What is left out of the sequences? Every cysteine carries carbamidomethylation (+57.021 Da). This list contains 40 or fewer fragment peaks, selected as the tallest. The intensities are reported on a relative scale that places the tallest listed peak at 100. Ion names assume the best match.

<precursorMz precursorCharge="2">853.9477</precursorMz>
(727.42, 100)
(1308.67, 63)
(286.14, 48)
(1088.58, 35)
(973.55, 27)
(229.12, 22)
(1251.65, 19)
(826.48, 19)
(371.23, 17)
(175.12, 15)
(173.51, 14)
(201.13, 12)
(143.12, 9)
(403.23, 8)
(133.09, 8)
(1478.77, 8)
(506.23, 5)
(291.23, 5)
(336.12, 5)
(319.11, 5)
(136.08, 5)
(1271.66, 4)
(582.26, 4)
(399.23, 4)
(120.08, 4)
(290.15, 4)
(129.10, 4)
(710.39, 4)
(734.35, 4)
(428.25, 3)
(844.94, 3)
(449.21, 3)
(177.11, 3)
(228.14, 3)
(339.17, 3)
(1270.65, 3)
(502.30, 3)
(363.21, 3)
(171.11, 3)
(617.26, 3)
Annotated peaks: y1+ +R (175.12) | y2+ +D (290.15) | y3+ +L (403.23) | y4+ +V (502.30) | y6+ +PQ (727.42) | y7+ +V (826.48) | y8+ +F (973.55) | y9+ +D (1088.58) | y10+ +Y (1251.65) | y11+ +G (1308.67) | y13+ +GI (1478.77) | b2+ +VE (229.12) | b3+ +G (286.14) | b4+ +I (399.23) | y6-NH3+ (710.39) | a2+ (201.13) | a4+ (371.23) | precursor-H2O++ (844.94) | internal-GI-CO (143.12) | internal-GI (171.11) | internal-QV (228.14) | internal-GYD (336.12) | internal-IGYD (449.21) | Imm-F (120.08) | Imm-Y (136.08)
Proposed peptide: VEGIGYDFVPQVLDR [99%]
PTMs: none | Molecular formula: C78H119N19O24 | Monoisotopic mass: 1705.8675 Da | Observed mass: 1705.881 Da | Order not shown by the fragments: V1-E2, P10-Q11

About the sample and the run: The sample originates from Saccharomyces cerevisiae. Sample details: method: nano C18 LC, Orbitrap Fusion DDA, label-free. Proteins were proteolysed with trypsin. Fragmented by HCD.